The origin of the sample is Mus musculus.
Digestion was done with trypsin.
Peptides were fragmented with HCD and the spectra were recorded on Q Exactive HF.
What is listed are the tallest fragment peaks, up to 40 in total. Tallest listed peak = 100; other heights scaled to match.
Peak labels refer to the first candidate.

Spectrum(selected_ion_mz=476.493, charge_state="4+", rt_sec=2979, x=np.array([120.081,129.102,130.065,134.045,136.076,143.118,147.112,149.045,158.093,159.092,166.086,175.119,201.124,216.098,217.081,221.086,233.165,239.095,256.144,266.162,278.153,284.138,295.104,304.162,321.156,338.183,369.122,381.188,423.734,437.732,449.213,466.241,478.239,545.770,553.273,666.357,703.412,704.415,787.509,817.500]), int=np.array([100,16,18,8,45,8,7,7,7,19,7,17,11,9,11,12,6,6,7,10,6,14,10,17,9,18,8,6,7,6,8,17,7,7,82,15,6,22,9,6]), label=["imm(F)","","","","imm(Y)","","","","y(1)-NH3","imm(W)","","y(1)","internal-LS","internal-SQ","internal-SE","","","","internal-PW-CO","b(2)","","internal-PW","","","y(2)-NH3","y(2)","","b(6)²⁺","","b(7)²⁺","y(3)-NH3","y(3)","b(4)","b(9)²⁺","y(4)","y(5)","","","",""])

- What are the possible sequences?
  HKPDPWLSEFLSQYR
Match probability: 0.99

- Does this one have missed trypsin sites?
  Count: 0.